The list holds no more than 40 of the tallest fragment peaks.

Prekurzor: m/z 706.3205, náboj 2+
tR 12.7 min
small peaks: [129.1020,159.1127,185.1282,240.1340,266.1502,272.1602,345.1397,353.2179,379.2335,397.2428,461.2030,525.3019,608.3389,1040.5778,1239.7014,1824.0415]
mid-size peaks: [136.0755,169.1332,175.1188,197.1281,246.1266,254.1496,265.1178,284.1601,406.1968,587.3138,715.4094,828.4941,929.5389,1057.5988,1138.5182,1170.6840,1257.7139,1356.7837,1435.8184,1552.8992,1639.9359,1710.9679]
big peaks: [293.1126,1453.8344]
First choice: C(cam)ISDAMSWLNSK
Confidence: weak, 60%
Alternatives: another sequence or form (weak, 40%)
Peak identities: 1138.5182 [y10]; 129.1020 [y1-H2O]; 246.1266 [a2]

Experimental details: Proteolysis: trypsin. The mass spectrometer used for acquisition was Orbitrap Fusion Lumos.